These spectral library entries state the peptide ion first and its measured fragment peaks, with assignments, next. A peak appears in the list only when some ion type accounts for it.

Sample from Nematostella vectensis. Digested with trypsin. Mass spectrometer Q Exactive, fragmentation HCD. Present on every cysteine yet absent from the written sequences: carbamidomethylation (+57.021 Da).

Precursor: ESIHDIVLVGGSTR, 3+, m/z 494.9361
(110.071 | 43) <immonium H>, (158.093 | 45) <y1-NH3>, (175.119 | 132) <y1>, (253.094 | 26) <int. HD>
(259.141 | 27) <y2-NH3>, (288.659 | 28) <y6++>, (363.199 | 26) <y3>, (366.178 | 31) <int. IHD>
(420.221 | 169) <y4>, (459.229 | 24) <y5-H2O>, (460.216 | 43) <y5-NH3>, (477.242 | 1000) <y5>
(564.241 | 105) <b5-H2O>, (576.310 | 324) <y6>, (582.252 | 123) <b5>, (667.340 | 47) <a6>
(677.325 | 111) <b6-H2O>, (689.394 | 127) <y7>, (695.335 | 206) <b6>, (766.407 | 29) <a7>
(776.393 | 106) <b7-H2O>, (794.404 | 319) <b7>, (889.476 | 31) <b8-H2O>, (907.486 | 114) <b8>
Confidence: 99%

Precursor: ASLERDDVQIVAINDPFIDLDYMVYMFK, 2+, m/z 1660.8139
(294.180 | 121) <y2>, (425.221 | 151) <y3>, (588.286 | 335) <y4>, (672.329 | 134) <b6>
(687.349 | 134) <y5>, (701.350 | 100) <int. PFIDLD>, (787.358 | 233) <b7>, (818.393 | 51) <y6>
(886.430 | 42) <b8>, (981.453 | 270) <y7>, (1014.491 | 55) <b9>, (1096.493 | 52) <y8>
(1127.570 | 136) <b10>, (1209.581 | 201) <y9>, (1226.634 | 357) <b11>, (1297.675 | 212) <b12>
(1324.596 | 52) <y10>, (1410.757 | 263) <b13>, (1524.798 | 99) <b14>, (1639.824 | 1000) <b15>
(1681.799 | 524) <y13>, (1682.798 | 631) <y13 iso1>, (1910.889 | 41) <y15>, (2112.055 | 96) <b19>
(2340.167 | 91) <b21>, (2634.291 | 47) <b23>
Confidence: 99%

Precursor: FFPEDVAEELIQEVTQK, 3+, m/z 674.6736
(201.086 | 84) <int. AE>, (227.103 | 124) <int. PE>, (230.113 | 130) <int. TQ>, (258.107 | 91) <int. QE>
(258.146 | 129) <y2-NH3>, (267.149 | 1000) <a2>, (275.173 | 100) <y2>, (295.145 | 130) <b2>
(342.130 | 575) <int. PED>, (357.690 | 112) <y6-H2O++>, (376.219 | 848) <y3>, (441.197 | 434) <int. PEDV>
(475.291 | 272) <y4>, (512.234 | 85) <int. PEDVA>, (604.330 | 399) <y5>, (641.281 | 304) <int. PEDVAE>
(714.378 | 100) <y6-H2O>, (715.365 | 477) <y6-NH3>, (732.386 | 792) <y6>, (735.340 | 96) <b6>
(845.468 | 732) <y7>, (958.551 | 161) <y8>, (1287.664 | 154) <y11>
Confidence: 99%